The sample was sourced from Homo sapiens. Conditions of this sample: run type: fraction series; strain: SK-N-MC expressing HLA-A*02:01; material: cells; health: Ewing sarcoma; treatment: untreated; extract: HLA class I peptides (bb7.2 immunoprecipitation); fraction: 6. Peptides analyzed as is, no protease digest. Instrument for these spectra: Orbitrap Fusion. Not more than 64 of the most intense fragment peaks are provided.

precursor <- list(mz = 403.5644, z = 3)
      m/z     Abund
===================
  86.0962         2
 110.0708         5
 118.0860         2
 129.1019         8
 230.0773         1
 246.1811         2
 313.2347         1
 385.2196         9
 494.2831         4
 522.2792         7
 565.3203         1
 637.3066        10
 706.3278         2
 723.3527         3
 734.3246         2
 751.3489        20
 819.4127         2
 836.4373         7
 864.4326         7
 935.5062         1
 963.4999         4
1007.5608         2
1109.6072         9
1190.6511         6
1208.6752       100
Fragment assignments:
118.09 → y1
246.18 → y2
385.22 → b3
522.28 → b4
637.31 → b5
751.35 → b6
864.43 → b7
963.50 → b8
734.32 → b6-NH3
494.28 → a4
723.35 → a6
836.44 → a7
935.51 → a8
1208.68 → prec
86.10 → L/I immonium
110.07 → H immonium
Shortlist:
1) RLDHDNIVKV | 99%
PTMs: none
Molecular formula: C52H89N17O16
Theoretical neutral mass: 1207.6673 Da
Error: +3.3 ppm
Explained intensity: 85%
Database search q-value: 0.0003
Measured neutral mass: 1207.671 Da